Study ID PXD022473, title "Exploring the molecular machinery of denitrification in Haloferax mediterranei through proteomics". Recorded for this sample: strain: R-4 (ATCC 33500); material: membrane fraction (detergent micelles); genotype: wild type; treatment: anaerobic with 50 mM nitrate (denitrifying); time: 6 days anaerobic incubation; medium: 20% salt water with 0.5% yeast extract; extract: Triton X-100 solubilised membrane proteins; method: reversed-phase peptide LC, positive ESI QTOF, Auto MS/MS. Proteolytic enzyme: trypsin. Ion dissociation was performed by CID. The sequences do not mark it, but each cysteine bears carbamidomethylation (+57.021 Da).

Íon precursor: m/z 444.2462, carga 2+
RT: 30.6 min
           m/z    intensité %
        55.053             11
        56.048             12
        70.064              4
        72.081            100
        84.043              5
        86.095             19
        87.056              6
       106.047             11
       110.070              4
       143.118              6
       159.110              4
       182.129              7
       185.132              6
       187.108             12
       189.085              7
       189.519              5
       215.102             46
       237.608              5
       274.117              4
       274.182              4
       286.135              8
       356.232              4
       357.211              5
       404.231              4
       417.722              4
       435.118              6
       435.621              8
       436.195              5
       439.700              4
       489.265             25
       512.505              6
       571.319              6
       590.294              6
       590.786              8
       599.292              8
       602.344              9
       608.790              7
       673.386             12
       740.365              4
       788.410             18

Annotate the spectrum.
y4 489.265
y5 602.344
y6 673.386
y7 788.410
b2 215.102
b3 286.135
y3-NH3 357.211
a2 187.108
immonium V 72.081
immonium Q-NH3 84.043
immonium L/I 86.095

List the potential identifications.
VDALDQVK [99%]

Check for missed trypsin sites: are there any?
None.

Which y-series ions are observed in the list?
y4, y5, y6 and y7.

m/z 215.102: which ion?
The annotation at m/z 215.102 is b2, which stands for the first 2 residues (VD), charge 1+.